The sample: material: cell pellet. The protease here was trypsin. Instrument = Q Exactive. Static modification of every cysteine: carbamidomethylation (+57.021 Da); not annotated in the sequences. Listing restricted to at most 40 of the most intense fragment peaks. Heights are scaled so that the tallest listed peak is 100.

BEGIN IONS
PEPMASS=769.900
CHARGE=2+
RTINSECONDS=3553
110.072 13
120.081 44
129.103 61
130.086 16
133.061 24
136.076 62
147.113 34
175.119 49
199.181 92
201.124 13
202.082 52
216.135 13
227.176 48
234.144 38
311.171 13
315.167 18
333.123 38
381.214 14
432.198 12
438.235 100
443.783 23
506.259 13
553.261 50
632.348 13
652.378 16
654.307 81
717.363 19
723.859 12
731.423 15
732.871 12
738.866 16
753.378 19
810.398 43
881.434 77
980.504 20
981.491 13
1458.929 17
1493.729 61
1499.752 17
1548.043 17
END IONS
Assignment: LLSNMVAGVTN(+0.98)GFSK
P(correct): 0.99
Modifications: deamidation on N11; Elemental formula: C67H111N17O22S; Calculated mass: 1537.7810 Da; Bonds covered: 11 of 14; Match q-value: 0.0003; Protein match: Large ribosomal subunit protein uL6 (rplF, A0A0B7H039); Location: 71-85; Measured neutral mass: 1537.785 Da; Order not fixed by the main ion series: S3-M5
Peaks accounted for: {"120.081": "immonium F", "129.103": "y1-H2O", "130.086": "y1-NH3", "147.113": "y1", "199.181": "a2", "201.124": "int LS", "202.082": "int SN", "216.135": "y2-H2O", "227.176": "b2", "234.144": "y2", "315.167": "int LSN", "333.123": "int SNM", "381.214": "y3", "438.235": "y4", "553.261": "y5", "654.307": "y6", "753.378": "y7", "810.398": "y8", "881.434": "y9", "980.504": "y10"}